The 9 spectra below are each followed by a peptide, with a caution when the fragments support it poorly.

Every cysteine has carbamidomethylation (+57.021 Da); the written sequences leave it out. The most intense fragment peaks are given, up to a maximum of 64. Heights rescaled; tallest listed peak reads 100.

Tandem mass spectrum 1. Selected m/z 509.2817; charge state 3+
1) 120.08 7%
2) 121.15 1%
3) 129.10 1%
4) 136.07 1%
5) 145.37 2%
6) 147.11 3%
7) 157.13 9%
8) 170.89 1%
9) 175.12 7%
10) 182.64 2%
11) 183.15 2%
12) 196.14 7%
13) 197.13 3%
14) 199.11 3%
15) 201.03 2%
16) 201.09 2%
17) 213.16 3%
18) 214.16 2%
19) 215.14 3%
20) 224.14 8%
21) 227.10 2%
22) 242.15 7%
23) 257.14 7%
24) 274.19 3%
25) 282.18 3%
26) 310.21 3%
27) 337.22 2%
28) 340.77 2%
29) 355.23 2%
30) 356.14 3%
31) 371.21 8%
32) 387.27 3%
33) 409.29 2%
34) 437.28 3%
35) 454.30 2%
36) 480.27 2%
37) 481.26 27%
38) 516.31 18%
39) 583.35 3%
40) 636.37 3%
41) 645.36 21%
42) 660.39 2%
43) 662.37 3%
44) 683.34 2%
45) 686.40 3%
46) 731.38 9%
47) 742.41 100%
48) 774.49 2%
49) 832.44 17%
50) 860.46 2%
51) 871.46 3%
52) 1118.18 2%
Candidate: QIIVEAEPEEIVR selected as M+1
Confidence: 0.99
What each peak is:
175.12 → y1
199.11 → int EP-CO
201.09 → int EA
213.16 → int IV
214.16 → a2
224.14 → b2-H2O
227.10 → int EP
242.15 → b2
274.19 → y2
337.22 → b3-H2O
355.23 → b3
356.14 → int EPE
387.27 → y3
437.28 → b4-NH3
454.30 → b4
516.31 → y4
583.35 → b5
645.36 → y5
742.41 → y6
871.46 → y7

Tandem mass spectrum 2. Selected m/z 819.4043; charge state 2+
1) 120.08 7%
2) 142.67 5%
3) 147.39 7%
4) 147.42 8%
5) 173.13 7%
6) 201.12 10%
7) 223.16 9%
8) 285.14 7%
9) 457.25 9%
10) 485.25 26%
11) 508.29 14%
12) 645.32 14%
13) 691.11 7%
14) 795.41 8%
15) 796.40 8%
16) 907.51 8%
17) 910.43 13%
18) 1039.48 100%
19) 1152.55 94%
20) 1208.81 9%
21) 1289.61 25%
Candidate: SIFHIEDATDYLGR selected as M+1
Confidence: 0.99
What each peak is:
120.08 → imm. F
173.13 → a2
201.12 → b2
285.14 → int FH
485.25 → b4
508.29 → y4
645.32 → y11 2+
795.41 → y7
910.43 → y8
1039.48 → y9
1152.55 → y10
1289.61 → y11

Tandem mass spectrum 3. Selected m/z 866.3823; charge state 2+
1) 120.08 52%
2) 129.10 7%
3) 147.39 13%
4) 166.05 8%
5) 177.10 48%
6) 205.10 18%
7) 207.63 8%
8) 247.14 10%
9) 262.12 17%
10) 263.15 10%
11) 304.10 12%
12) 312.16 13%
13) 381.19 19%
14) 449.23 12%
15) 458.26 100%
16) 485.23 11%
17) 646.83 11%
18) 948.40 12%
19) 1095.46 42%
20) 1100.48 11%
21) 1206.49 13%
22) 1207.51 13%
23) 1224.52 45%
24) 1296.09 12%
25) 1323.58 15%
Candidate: GFGFVEFD[-18.0106]DYDPVDK
Confidence: 0.30
Other contenders: GFGFVEFDD[-18.0106]YDPVDK, 0.30; GFGFVEFDDYD[-18.0106]PVDK, 0.30
The doubt is over which residue is modified.
What each peak is under the best match:
120.08 → imm. F
129.10 → y1-H2O
177.10 → a2
205.10 → b2
247.14 → int FV
262.12 → b3
312.16 → int DPV
458.26 → y4
948.40 → y8
1095.46 → y9
1206.49 → y10-H2O
1224.52 → y10
1323.58 → y11

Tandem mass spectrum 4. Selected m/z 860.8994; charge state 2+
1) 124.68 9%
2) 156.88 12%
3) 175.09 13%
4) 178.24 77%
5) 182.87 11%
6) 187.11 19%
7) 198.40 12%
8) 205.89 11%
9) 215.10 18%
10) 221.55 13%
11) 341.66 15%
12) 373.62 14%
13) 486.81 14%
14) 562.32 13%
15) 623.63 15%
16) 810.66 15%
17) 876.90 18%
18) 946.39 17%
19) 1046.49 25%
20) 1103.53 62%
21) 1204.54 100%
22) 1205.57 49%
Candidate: DVDSVTGPELDVASCR selected as M+1
Confidence: 0.90
What each peak is:
187.11 → a2
215.10 → b2
1046.49 → y9
1103.53 → y10
1204.54 → y11

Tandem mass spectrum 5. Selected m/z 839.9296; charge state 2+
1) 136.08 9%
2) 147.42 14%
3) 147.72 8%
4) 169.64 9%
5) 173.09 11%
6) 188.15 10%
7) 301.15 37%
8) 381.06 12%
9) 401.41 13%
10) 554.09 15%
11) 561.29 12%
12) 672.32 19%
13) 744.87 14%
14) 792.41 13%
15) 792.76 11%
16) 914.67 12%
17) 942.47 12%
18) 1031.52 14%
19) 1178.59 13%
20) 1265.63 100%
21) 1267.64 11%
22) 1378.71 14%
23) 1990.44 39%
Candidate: TAQISFDQ[+0.9840]LLAEVDK
Confidence: 0.85
Mass error: -0.9 ppm
What each peak is:
173.09 → b2
301.15 → b3
561.29 → y5
744.87 → y13-H2O 2+
1031.52 → y9
1178.59 → y10
1265.63 → y11
1378.71 → y12

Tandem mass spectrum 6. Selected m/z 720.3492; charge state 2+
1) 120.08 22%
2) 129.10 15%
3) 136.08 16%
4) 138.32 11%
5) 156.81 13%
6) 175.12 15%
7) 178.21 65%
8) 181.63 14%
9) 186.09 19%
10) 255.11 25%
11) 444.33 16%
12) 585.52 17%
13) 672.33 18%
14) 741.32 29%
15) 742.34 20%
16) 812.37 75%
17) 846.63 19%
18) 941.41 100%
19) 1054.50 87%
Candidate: GQSLLEAYANW[+31.9898]R
Confidence: 0.85
Mass error: -0.2 ppm
What each peak is:
136.08 → imm. Y
175.12 → y1
186.09 → b2
255.11 → b3-H2O
741.32 → y5
812.37 → y6
941.41 → y7
1054.50 → y8

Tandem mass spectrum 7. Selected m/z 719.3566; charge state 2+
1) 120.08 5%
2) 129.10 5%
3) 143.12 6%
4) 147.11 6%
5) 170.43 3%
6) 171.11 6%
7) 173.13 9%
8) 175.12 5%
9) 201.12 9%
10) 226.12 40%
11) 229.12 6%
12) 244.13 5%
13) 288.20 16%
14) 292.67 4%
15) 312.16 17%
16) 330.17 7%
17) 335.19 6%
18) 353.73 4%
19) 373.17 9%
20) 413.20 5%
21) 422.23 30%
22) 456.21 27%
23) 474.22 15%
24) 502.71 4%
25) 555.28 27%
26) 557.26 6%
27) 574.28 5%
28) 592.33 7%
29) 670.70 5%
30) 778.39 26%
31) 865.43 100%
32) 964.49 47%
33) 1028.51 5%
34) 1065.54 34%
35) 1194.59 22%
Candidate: [+43.0058]-TVETVSGEAVSSTK
Confidence: 0.90
Mass error: -0.6 ppm
What each peak is:
129.10 → y1-H2O
143.12 → int AV-CO
147.11 → y1
171.11 → int AV
173.13 → int TV-CO
201.12 → int TV
226.12 → b2-H2O
229.12 → int VE
244.13 → b2
312.16 → int VET-H2O
330.17 → int VET
335.19 → y3
373.17 → b3
422.23 → y4
456.21 → b4-H2O
474.22 → b4
555.28 → b5-H2O
592.33 → y6
778.39 → y8
865.43 → y9
964.49 → y10
1065.54 → y11
1194.59 → y12

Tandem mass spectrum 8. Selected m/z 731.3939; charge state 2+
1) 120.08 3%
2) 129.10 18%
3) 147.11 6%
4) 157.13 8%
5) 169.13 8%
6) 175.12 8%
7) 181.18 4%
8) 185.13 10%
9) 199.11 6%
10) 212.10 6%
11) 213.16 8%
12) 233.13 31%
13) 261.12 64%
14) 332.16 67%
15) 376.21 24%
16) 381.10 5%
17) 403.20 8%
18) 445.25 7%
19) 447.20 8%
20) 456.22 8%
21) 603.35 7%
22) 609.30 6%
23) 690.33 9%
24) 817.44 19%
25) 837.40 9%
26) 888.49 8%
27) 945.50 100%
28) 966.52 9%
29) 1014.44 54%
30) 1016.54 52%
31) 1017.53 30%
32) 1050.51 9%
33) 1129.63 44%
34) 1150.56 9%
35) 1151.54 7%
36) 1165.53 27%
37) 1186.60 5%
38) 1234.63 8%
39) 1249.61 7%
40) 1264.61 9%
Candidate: ALM[+15.9949]LAGADVNLSAAK selected as M+1
Confidence: 0.99
What each peak is:
129.10 → y1-H2O
147.11 → y1
157.13 → a2
185.13 → b2
233.13 → int LM[+15.9949]-CO
261.12 → int LM[+15.9949]
332.16 → b3
376.21 → y4
445.25 → b4
603.35 → y6
817.44 → y8
888.49 → y9
945.50 → y10
1016.54 → y11
1129.63 → y12

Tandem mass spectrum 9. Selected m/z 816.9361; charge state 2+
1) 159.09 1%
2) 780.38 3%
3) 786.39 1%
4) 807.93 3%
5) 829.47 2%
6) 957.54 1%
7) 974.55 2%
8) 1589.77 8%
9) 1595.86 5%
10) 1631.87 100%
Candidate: WEQTLQALYARPR selected as M+1
Confidence: 0.60
What each peak is:
159.09 → imm. W
786.39 → b6
807.93 → precursor-NH3 2+
829.47 → y7-NH3
957.54 → y8-NH3
974.55 → y8
1631.87 → precursor

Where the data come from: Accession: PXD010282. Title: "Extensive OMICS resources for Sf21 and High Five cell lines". Species listed for the study: Spodoptera frugiperda and Trichoplusia ni. The proteins underwent trypsin digestion. Fragment peaks have been charge-reduced to 1+ wherever their charge could be determined.